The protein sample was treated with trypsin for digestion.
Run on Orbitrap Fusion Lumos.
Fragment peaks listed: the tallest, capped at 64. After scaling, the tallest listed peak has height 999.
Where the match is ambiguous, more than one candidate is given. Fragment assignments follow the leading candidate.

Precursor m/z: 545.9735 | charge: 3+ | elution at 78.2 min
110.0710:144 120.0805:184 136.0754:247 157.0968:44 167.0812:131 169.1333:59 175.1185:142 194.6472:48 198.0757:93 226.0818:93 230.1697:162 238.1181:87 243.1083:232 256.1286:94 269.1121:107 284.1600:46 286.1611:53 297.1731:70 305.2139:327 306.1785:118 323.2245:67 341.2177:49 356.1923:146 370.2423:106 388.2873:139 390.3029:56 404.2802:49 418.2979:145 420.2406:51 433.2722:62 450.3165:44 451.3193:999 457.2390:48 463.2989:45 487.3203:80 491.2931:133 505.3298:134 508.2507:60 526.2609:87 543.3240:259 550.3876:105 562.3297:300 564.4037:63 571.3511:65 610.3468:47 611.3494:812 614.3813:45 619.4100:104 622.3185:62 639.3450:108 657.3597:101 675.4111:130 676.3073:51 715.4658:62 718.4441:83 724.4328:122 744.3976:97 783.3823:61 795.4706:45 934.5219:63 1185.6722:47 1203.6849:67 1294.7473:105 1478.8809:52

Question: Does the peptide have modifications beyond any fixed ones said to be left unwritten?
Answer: Yes, this peptide carries carbamidomethylation on C11 and a TMTpro tag on K12.

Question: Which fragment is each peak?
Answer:
b(2)-NH3	226.08
PSA-H2O internal	238.12
b(2)	243.11
PSA internal	256.13
cleaved tag	305.21
y(2)++	306.18
b(3)	356.19
y(1)	451.32
b(4)	457.24
b(5)-H2O	526.26
y(2)	611.35
b(6)-H2O	639.35
b(6)	657.36
y(3)	724.43
y(4)	795.47

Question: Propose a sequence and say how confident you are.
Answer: NQLTSLPSAIC[Carbamidomethyl]K[TMTpro]
Chance of being right: 0.99

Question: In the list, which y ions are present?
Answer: y1, y2, y3 and y4.

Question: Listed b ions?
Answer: b2, b3, b4 and b6.

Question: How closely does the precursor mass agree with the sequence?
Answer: The m/z calculates to 545.9735, so the error is 0.0 ppm.

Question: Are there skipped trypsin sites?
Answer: Zero.